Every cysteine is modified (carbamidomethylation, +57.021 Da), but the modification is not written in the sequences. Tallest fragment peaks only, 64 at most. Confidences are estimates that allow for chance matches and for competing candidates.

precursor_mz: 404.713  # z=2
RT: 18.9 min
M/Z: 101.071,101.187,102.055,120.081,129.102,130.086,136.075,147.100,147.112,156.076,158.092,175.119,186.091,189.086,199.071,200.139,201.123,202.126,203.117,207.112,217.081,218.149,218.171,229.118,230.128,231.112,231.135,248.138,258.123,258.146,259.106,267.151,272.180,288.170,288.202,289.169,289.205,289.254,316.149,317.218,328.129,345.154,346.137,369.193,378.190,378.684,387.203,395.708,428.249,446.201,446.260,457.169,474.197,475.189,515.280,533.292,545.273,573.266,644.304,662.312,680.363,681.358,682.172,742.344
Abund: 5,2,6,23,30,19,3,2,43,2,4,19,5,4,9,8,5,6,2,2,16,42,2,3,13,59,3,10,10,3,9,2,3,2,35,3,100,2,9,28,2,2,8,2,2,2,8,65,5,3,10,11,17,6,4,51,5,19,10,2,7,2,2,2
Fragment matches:
101.071  a1
102.055  E immonium
120.081  F immonium
129.102  y1-H2O
130.086  y1-NH3
147.112  y1
189.086  int. SE-CO
199.071  int. SE-H2O
200.139  y2-H2O
201.123  y2-NH3
217.081  int. SE
218.149  y2
229.118  int. EV
248.138  a2
258.123  b2-H2O
258.146  y5-H2O^2
259.106  b2-NH3
267.151  y5^2
316.149  int. SEV
317.218  y3
345.154  b3-H2O
346.137  b3-NH3
395.708  parent-H2O^2
428.249  y4-H2O
446.260  y4
474.197  b4-H2O
515.280  y5-H2O
533.292  y5
573.266  b5-H2O
644.304  b6-H2O
662.312  b6
680.363  y6
Call: QFSEVAK (confidence 99%)
Formula: C36H57N9O12; Explained intensity: 61%; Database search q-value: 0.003; Observed mass: 807.411 Da; Order not fixed by the main ion series: none

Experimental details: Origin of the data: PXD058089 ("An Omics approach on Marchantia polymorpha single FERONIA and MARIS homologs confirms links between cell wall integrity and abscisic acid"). In terms of species, the sample is from Marchantia polymorpha. For digestion, trypsin was used. Fragmentation was carried out by HCD, with Q Exactive Plus as the instrument.